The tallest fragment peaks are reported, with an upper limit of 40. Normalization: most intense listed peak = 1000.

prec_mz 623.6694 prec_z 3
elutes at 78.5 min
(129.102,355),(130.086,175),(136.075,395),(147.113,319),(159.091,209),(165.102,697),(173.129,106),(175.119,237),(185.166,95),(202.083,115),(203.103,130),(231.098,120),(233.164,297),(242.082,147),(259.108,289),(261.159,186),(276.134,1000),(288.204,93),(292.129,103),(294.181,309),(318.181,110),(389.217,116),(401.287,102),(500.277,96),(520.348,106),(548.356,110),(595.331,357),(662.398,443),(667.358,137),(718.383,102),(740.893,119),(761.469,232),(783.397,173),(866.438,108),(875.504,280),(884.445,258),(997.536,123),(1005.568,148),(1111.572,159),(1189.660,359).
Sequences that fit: {"FQLFGSPSGQK[+57.0215]DLLFK": "60%", "FQLFGSPSGQKD[+57.0215]LLFK": "10%"}
Measured neutral mass: 1867.986 Da
Peaks accounted for for the leading candidate: y1 147.113 | y2 294.181 | y4 520.348 | y8 1005.568 | y10 1189.660 | y10^2 595.331 | y12^2 667.358 | y13^2 740.893 | b2 276.134 | b3 389.217 | y1-H2O 129.102 | y1-NH3 130.086 | b2-NH3 259.108 | FGS internal 292.129 | LFG internal 318.181

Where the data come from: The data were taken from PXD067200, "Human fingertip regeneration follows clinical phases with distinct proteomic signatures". Sample: Homo sapiens. The sample: material: wound fluid; clinical group: fingertip amputation wound; treatment: silicone finger cap. enzyme=trypsin. Data were collected on Q Exactive HF.